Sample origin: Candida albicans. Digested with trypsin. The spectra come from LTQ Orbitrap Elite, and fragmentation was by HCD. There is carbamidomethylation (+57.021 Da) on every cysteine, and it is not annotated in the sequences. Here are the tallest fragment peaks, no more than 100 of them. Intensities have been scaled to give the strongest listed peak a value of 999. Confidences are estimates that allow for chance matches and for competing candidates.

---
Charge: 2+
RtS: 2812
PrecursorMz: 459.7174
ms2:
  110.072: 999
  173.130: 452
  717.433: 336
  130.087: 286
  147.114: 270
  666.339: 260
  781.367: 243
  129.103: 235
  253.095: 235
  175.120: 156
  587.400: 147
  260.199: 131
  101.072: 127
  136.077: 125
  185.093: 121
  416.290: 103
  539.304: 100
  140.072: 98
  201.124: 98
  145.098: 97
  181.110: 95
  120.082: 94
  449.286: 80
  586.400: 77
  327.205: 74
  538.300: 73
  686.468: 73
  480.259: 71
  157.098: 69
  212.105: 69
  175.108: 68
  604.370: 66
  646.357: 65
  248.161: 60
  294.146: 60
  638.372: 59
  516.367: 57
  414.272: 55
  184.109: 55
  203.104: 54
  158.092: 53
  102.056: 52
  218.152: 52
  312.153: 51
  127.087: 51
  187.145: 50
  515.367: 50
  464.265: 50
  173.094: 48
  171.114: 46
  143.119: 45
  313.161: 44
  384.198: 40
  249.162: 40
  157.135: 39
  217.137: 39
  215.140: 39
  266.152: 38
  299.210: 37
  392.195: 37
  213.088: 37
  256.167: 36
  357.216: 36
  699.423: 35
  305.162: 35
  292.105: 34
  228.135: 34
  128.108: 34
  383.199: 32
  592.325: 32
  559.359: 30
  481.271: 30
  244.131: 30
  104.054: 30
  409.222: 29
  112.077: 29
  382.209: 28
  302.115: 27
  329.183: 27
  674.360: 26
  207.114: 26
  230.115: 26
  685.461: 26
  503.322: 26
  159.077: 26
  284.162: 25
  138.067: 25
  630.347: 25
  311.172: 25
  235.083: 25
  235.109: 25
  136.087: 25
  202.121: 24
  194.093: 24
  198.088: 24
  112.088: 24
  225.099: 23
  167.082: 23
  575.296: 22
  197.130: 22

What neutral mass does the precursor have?
The calculation (m/z − 1.00728) × 2 returns 917.420 Da.

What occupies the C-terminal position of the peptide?
The residue is arginine (R).

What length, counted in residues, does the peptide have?
It contains 7 residues.

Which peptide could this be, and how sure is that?
HDWASFR
ID confidence: near certain, 99%

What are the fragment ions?
110.072 immonium H; 666.339 y5; 781.367 y6; 253.095 b2; 175.120 y1; 120.082 immonium F; 480.259 y4; 158.092 y1-NH3; 392.195 y3-NH3; 305.162 y2-NH3; 409.222 y3; 235.083 b2-H2O; 112.088 immonium R-NH3; 225.099 a2

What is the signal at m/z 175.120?
m/z 175.120 corresponds to y1, i.e. the last residue (R), charge 1+.

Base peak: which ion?
m/z: 110.072 | Ion: immonium H | Description: the immonium ion of histidine